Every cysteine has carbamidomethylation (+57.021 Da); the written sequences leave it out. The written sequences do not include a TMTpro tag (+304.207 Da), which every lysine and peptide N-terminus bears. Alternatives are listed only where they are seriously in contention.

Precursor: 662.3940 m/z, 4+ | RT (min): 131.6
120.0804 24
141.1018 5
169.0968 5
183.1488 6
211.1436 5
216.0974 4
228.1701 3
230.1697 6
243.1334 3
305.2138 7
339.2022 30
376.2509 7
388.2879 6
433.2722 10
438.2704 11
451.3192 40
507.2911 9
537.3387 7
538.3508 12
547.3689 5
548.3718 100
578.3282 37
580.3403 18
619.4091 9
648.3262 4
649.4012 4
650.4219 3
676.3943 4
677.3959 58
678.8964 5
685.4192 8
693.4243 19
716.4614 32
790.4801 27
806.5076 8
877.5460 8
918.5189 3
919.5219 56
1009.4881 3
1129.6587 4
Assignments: 451.3192 is y1 +K; 548.3718 is y2 +P; 619.4091 is y3 +A; 716.4614 is y4 +P; 376.2509 is b1 +A; 507.2911 is b2 +M; 578.3282 is b3 +A; 677.3959 is b4 +V; 790.4801 is b5 +L; 919.5219 is b6 +E; 1129.6587 is b8 +PL; 649.4012 is a4; 141.1018 is internal PA-CO; 169.0968 is internal PA; 183.1488 is internal PL-CO; 211.1436 is internal PL; 216.0974 is internal TN; 243.1334 is internal LE; 339.2022 is internal PLQ; 438.2704 is internal PLQV; 537.3387 is internal PLQVV; 650.4219 is internal PLQVVI; 120.0804 is immonium F; 305.2138 is intact tag
Putative peptide: AMAVLEPLQVVITNFPAPK (0.99)
Elemental formula: C111[13C]14H206N24[15N]4O31S; Calculated mass: 2645.5476 Da; Precursor error: -0.3 ppm; Matched intensity: 80%; Bonds covered: 11 of 18; Source protein: Glutamine--tRNA ligase (Qars1, Q8BML9); Species: Mus musculus; Residues whose order the peaks leave open: P7-L8, Q9-F15

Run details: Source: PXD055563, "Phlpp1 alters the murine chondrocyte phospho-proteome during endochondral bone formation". The sample is from Mus musculus. Experimental condition: material: chondrocytes; extract: total protein (unenriched); fraction: 02. The proteins were cleaved with trypsin. The instrument in this experiment was Orbitrap Fusion Lumos.